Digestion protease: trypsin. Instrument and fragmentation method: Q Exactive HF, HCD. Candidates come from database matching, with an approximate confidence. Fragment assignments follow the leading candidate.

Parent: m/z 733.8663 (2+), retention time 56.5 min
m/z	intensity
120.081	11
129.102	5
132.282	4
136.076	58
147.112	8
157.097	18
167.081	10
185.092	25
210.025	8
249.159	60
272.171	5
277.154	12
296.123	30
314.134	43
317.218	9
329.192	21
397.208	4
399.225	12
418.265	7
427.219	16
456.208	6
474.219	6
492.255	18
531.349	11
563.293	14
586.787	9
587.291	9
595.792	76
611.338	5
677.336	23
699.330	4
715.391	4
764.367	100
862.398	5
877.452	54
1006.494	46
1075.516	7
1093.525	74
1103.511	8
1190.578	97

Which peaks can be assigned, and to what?
immonium Y = 136.076, int(PS-CO) = 157.097, int(PS-H2O) = 167.081, int(PS) = 185.092, a2 = 249.159, y2 = 272.171, b2 = 277.154, int(PSE-H2O) = 296.123, int(PSE) = 314.134, y3 = 329.192, int(LPSE) = 427.219, y4 = 492.255, y5 = 563.293, y11-H2O²⁺ = 586.787, y11-H2O²⁺ isotope = 587.291, y11²⁺ = 595.792, y6 = 677.336, y7 = 764.367, y8 = 877.452, y9 = 1006.494, y10-H2O = 1075.516, y10 = 1093.525, y11 = 1190.578

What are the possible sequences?
YLPSEISNAYGPR
ID confidence: 99%
Runners-up: none in contention

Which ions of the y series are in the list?
y2, y3, y4, y5, y6, y7, y8, y9, y10 and y11.

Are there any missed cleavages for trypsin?
Zero.

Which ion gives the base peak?
You are looking at y7 at m/z 764.367, which corresponds to the last 7 residues (SNAYGPR), charge 1+.

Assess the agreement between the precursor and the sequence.
The computed m/z is 733.8673; the error is therefore -1.4 ppm.